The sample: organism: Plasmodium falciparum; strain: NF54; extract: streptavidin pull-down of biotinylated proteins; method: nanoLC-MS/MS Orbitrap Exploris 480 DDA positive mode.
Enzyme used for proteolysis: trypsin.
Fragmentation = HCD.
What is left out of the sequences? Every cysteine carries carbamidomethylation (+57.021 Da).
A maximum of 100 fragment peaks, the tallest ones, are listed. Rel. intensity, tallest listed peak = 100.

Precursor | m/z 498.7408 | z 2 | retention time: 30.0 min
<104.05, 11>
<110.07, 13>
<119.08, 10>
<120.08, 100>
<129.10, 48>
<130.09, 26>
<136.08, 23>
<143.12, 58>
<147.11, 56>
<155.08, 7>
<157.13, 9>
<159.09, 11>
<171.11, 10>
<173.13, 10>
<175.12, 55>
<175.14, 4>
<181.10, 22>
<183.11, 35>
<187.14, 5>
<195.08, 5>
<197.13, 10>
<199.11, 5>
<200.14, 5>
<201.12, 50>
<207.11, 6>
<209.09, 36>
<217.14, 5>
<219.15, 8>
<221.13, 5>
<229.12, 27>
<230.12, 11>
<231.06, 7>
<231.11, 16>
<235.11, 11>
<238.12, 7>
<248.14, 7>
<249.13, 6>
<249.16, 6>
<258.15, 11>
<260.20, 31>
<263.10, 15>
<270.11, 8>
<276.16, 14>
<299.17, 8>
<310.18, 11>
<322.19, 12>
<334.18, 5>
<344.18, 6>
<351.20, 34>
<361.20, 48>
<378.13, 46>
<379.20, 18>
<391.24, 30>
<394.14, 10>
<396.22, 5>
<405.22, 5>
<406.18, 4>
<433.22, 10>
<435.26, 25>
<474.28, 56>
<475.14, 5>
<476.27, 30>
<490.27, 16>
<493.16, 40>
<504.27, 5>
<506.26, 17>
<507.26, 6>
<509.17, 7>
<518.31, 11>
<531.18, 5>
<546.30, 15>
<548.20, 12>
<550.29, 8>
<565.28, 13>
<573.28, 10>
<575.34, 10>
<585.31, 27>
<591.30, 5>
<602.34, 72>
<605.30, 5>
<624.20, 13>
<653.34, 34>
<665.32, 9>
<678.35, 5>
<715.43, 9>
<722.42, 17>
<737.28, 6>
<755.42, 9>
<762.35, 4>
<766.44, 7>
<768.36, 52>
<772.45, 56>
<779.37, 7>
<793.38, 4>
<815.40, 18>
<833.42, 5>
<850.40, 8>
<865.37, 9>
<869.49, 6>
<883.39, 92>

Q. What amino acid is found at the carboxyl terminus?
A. K = lysine.

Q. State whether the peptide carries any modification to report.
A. No, none to report.

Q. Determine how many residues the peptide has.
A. The peptide is 8 residues long.

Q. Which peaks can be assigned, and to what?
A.
147.11,y1 +K
260.20,y2 +L
391.24,y3 +M
506.26,y4 +D
653.34,y5 +F
768.36,y6 +D
883.39,y7 +D
229.12,b2 +LD
737.28,b6
129.10,y1-18
130.09,y1-17
865.37,y7-18
201.12,a2
378.13,int(DDF)
394.14,int(FDM)
493.16,int(DDFD)
509.17,int(DFDM)
104.05,imm. M
120.08,imm. F

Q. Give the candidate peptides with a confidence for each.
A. LDDFDMLK
Confidence in the match: firm, 99%
Runners-up: none

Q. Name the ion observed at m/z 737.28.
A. m/z 737.28 is identified as b6, representing the first 6 residues (LDDFDM), charge 1+.